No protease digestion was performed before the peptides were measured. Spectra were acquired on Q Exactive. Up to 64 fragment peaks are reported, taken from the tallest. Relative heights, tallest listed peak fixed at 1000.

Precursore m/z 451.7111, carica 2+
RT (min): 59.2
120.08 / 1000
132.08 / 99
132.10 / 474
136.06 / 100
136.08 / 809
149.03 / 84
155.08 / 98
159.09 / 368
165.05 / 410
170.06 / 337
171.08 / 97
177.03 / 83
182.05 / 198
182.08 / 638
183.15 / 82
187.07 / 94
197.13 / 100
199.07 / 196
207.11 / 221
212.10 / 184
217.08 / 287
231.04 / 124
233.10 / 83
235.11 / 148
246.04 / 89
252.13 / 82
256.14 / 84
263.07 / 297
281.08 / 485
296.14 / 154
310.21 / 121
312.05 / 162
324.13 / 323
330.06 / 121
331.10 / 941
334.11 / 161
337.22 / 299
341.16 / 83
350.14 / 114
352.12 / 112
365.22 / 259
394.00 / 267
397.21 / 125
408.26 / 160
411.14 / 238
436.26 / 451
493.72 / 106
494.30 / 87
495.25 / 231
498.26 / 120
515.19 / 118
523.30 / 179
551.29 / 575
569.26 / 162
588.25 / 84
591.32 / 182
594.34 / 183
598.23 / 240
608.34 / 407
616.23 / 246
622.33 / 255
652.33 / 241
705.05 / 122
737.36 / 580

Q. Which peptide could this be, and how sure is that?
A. WPGPLADM[+15.9949]
How sure: 98%
Could also be: none close

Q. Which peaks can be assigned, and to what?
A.
281.08: y2
352.12: y3
341.16: b3
551.29: b5
622.33: b6
737.36: b7
217.08: y2-CH4SO
263.07: y2-H2O
334.11: y3-H2O
498.26: y5-CH4SO
652.33: y7-CH4SO
256.14: a2
523.30: a5
594.34: a6
159.09: immonium W

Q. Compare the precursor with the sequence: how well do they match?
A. Error in ppm: +8.0 (calculated m/z 451.7075).